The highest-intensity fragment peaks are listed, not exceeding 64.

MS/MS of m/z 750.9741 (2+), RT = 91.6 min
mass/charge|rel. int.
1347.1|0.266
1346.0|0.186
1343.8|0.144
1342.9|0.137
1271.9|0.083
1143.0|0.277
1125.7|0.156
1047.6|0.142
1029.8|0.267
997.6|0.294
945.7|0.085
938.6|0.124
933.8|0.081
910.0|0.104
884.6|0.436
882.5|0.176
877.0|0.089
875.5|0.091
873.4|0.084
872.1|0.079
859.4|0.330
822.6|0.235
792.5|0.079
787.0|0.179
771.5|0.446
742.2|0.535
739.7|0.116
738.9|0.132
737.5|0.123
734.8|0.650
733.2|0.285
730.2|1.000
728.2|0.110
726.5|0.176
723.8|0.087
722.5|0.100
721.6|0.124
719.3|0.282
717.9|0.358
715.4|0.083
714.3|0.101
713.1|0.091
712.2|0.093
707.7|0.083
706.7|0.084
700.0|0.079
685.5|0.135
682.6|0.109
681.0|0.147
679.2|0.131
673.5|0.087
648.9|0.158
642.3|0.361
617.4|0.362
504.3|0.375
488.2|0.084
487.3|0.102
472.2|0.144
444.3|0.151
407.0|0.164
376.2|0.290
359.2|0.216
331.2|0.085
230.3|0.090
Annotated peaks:
m/z 376.2: y1 +K(tmt)
m/z 504.3: y2 +Q
m/z 617.4: y3 +I
m/z 730.2: y4 +L
m/z 859.4: y5 +E
m/z 1029.8: y6 +K(ac)
m/z 359.2: b1 +(tmt)-E
m/z 472.2: b2 +L
m/z 642.3: b3 +K(ac)
m/z 771.5: b4 +E
m/z 884.6: b5 +L
m/z 997.6: b6 +I
m/z 1125.7: b7 +Q
m/z 487.3: y2-NH3
m/z 331.2: a1
m/z 444.3: a2
m/z 742.2: prec-H2O++
Peptide: (tmt)-ELK(ac)ELIQK(tmt)
Chance of being right: 95%
PTMs: a TMT 6/10/11-plex tag on the N-terminus, acetylation on K3 and a TMT 6/10/11-plex tag on K8
Formula: C63[13C]8H123N13[15N]2O19
Calculated monoisotopic mass: 1499.9329 Da
Mass error: +0.5 ppm
Explained intensity: 45%
Bonds covered: 7 of 7
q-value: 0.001

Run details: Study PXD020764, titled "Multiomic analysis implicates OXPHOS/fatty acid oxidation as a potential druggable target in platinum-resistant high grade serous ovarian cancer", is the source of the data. organism=Homo sapiens. The sample: material: cells; health: high grade serous ovarian cancer; extract: acetyl-lysine peptide enrichment (acetylome); multiplexed conditions: cell line pairs (platinum-sensitive and resistant), carboplatin 8 h, 24 h or vehicle, plus bridge channel. Digestion of the proteins employed trypsin. Acquisition details: instrument Orbitrap Fusion, fragmentation CID. Low-resolution MS/MS; allow 0.5 m/z on fragment masses.